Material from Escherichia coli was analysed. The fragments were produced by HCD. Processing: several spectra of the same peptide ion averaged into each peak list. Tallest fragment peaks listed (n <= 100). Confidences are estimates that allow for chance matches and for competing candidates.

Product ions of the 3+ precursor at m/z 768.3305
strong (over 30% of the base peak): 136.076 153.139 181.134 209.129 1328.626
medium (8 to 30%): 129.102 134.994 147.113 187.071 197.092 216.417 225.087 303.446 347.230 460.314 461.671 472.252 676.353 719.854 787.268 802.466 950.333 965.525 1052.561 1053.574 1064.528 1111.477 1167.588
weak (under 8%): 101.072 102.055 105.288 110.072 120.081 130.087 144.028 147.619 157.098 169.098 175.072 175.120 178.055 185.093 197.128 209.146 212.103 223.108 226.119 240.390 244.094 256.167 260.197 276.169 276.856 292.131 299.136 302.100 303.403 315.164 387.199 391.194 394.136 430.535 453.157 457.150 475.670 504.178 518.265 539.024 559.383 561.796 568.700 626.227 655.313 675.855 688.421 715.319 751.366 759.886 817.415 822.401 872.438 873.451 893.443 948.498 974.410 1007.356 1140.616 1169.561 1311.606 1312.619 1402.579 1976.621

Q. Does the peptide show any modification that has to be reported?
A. Affirmative: oxidation on M1.

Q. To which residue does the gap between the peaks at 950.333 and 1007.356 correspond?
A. A difference of 57.023 is observed; it matches glycine (G), residue mass 57.021.

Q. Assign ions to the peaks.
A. 147.113 is y_1 +K, 260.197 is y_2 +L, 347.230 is y_3 +S, 460.314 is y_4 +L, 559.383 is y_5 +V, 688.421 is y_6 +E, 802.466 is y_7 +N, 965.525 is y_8 +Y, 1052.561 is y_9 +S, 1167.588 is y_10 +D, 457.150 is b_4, 787.268 is b_7 +TDN, 394.136 is b_7²⁺, 950.333 is b_8 +Y, 475.670 is b_8²⁺, 1007.356 is b_9 +G, 504.178 is b_9²⁺, 568.700 is b_10²⁺ +E, 129.102 is y_1-H2O, 130.087 is y_1-NH3, 948.498 is y_8-NH3, 518.265 is y_9-NH3²⁺, 302.100 is internal GED, 102.055 is imm. E, 110.072 is imm. H, 136.076 is imm. Y, 1053.574 is y_9 iso1

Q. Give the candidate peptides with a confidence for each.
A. M(ox)DGHTDNYGEDSYNEVLSLK [0.99]